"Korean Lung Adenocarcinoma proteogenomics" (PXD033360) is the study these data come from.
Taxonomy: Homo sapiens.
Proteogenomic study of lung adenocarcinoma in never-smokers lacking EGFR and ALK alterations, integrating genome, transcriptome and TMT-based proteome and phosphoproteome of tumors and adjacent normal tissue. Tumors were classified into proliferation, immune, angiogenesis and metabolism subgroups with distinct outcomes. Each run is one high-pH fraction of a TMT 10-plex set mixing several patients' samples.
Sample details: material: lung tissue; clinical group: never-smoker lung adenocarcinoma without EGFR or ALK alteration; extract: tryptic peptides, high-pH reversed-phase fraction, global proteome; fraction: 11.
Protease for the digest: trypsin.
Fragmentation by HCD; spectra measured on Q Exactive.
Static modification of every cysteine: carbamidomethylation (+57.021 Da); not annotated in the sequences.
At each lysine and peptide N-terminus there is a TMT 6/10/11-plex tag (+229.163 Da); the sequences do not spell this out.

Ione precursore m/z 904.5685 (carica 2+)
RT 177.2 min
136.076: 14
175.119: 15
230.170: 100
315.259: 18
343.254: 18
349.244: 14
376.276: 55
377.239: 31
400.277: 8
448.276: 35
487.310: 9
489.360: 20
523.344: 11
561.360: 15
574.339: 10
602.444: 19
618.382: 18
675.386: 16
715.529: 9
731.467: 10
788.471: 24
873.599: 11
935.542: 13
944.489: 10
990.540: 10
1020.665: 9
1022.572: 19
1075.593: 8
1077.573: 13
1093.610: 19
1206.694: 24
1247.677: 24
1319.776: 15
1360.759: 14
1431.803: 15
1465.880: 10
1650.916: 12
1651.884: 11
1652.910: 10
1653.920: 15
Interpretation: IGSSTLFSALLIK [high, 99%]
Modifications: only the fixed ones; Formula: C79[13C]8H148N16[15N]2O22; Monoisotopic mass: 1807.1225 Da; Precursor mass error: -0.0 ppm; Intensity explained: 59%; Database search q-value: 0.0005; Source protein: X-ray repair cross-complementing protein 6 (XRCC6, P12956); Protein positions: 376-388; Taxon: Homo sapiens; Peptide ends: one end was not made by the enzyme
What each peak is: tag ion 230.170, y1 376.276, b10 1206.694, b6 788.471, y2 489.360, b9 1093.610, b8 1022.572, y3 602.444, b1 343.254, a1 315.259, b5 675.386, b11 1319.776, b7 935.542, y6 873.599, y12 1465.880, b4 574.339, y4 715.529, b3 487.310, y7 1020.665, b9-H2O 1075.593, b2 400.277